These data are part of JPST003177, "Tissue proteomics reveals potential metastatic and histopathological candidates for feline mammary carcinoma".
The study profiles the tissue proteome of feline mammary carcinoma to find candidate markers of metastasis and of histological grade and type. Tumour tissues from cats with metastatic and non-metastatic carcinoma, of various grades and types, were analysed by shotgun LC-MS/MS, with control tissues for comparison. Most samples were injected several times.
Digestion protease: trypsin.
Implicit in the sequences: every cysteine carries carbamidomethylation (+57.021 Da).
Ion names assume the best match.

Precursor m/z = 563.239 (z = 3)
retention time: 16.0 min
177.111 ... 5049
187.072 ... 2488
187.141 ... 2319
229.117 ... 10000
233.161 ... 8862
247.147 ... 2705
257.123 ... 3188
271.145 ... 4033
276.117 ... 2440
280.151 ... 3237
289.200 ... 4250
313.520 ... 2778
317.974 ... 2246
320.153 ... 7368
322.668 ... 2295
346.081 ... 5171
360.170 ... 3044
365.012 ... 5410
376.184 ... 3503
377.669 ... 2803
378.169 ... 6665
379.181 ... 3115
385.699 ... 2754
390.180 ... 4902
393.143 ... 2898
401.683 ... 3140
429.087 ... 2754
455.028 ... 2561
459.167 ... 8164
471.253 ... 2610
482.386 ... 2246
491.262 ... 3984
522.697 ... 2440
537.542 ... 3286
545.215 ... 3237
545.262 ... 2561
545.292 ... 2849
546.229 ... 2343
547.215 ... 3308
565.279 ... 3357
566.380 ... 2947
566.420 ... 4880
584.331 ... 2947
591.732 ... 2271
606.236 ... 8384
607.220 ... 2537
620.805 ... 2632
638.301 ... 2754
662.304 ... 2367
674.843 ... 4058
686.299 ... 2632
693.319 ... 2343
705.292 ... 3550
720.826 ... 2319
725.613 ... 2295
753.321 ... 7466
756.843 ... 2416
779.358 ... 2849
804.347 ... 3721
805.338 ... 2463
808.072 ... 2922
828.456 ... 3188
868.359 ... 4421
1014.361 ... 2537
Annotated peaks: y4+ 491.262 | y5+ +M(ox) 638.301 | y6+ +D 753.321 | y7+ +D 868.359 | b3+ +FLD 376.184 | b5+ +DD 606.236 | y3-H2O+ 360.170 | y7-CH4SO+ 804.347 | a2+ 233.161 | DDD internal 346.081 | LDDD internal 459.167 | y7-CH4SO+ isotope 805.338
Possible identities:
1. FLDDDLTDDM(ox)ICAK, 99%
Modified residues: oxidation on M10; Theoretical neutral mass: 1686.7117 Da; Backbone bonds with an ion: 6 of 13; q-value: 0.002; Residues the ladder does not order: F1-D3, L6-T7, I11-K14